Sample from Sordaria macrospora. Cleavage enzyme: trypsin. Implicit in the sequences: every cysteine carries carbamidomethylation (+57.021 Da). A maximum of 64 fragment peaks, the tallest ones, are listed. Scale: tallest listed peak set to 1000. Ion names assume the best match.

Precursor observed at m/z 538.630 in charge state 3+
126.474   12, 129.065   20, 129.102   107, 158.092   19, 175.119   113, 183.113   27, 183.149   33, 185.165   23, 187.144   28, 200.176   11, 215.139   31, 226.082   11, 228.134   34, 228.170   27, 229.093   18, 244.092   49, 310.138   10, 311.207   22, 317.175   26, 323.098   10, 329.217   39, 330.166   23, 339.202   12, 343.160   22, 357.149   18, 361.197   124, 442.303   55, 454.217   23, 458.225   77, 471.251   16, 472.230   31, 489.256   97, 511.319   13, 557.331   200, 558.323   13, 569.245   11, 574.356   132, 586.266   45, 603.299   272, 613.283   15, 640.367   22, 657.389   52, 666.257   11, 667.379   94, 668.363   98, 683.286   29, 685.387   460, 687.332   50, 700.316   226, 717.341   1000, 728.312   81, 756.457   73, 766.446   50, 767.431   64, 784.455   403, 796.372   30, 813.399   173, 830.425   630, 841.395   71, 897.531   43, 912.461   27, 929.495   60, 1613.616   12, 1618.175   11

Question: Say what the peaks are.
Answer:
* 175.119 = y1 +R
* 361.197 = y2 +W
* 489.256 = y3 +Q
* 603.299 = y4 +N
* 717.341 = y5 +N
* 830.425 = y6 +L
* 929.495 = y7 +V
* 228.170 = b2 +KV
* 329.217 = b3 +T
* 442.303 = b4 +L
* 557.331 = b5 +D
* 685.387 = b6 +Q
* 784.455 = b7 +V
* 897.531 = b8 +L
* 158.092 = y1-17
* 472.230 = y3-17
* 586.266 = y4-17
* 700.316 = y5-17
* 813.399 = y6-17
* 912.461 = y7-17
* 311.207 = b3-18
* 667.379 = b6-18
* 668.363 = b6-17
* 766.446 = b7-18
* 767.431 = b7-17
* 200.176 = a2
* 657.389 = a6
* 756.457 = a7
* 187.144 = TL-28 internal
* 215.139 = TL internal
* 228.134 = QV internal
* 229.093 = NN internal
* 244.092 = DQ internal
* 330.166 = TLD internal
* 343.160 = DQV internal
* 357.149 = NNQ internal
* 458.225 = TLDQ internal

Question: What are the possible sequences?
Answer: KVTLDQVLNNQWR (99%)

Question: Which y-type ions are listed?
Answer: y1, y2, y3, y4, y5, y6 and y7.

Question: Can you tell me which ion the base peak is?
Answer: Assignment for m/z 717.341: y5, i.e. the last 5 residues (NNQWR), charge 1+.

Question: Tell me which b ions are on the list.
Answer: b2, b3, b4, b5, b6, b7 and b8.